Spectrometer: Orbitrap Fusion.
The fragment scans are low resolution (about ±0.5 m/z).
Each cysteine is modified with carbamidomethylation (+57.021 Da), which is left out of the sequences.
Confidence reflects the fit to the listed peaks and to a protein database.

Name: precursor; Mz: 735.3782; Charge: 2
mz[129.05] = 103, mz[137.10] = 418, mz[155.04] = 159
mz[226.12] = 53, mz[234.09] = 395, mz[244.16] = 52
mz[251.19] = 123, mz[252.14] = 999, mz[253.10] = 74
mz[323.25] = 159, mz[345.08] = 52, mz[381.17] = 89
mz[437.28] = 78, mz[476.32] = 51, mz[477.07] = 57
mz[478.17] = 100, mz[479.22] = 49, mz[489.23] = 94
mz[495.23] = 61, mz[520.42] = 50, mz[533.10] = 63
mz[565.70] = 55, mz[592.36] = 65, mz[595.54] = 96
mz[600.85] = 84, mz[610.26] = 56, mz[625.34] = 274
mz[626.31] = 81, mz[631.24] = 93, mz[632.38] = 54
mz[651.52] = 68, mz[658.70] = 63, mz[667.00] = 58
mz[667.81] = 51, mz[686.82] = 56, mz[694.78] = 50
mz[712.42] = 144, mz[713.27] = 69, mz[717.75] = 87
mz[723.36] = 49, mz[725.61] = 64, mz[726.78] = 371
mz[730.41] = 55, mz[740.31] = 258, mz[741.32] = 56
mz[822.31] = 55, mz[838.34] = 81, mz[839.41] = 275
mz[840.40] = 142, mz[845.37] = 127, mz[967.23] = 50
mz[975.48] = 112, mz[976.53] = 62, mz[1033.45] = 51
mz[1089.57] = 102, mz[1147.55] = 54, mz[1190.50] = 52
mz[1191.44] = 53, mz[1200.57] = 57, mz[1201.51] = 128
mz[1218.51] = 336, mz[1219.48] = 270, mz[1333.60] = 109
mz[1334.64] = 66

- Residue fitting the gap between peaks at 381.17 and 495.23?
  Gap: 114.06 | Match: asparagine (N) | Residue mass: 114.04

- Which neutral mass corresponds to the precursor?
  1468.742 Da, from (m/z − 1.00728) × 2.

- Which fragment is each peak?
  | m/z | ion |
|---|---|
| 137.10 | y1-18 |
| 155.04 | y1 |
| 234.09 | b2-18 or y2-18 |
| 252.14 | y2 or b2 |
| 323.25 | y3 |
| 381.17 | b3 |
| 437.28 | y4 |
| 477.07 | b4-18 |
| 478.17 | b4-17 |
| 495.23 | b4 |
| 600.85 | y11-18^2+ or b11-18^2+ |
| 625.34 | y6 |
| 626.31 | y6 isotope |
| 631.24 | b5 |
| 712.42 | b6-18 |
| 723.36 | y7-17 |
| 726.78 | precursor-18^2+ |
| 730.41 | b6 |
| 740.31 | y7 |
| 741.32 | y7 isotope |
| 822.31 | y8-17 |
| 839.41 | y8 |
| 840.40 | y8 isotope |
| 845.37 | b7 |
| 975.48 | y9 |
| 976.53 | y9 isotope |
| 1033.45 | b9 |
| 1089.57 | y10 |
| 1147.55 | b10 |
| 1190.50 | a11 |
| 1201.51 | b11-17 or y11-17 |
| 1218.51 | y11 or b11 |
| 1333.60 | y12 |
| 1334.64 | y12 isotope |

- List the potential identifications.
    K[+8.0142]DENK[+8.0142]VDGMNAPK[+8.0142], 99%

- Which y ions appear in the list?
  y1, y3, y4, y6, y7, y8, y9, y10 and y12.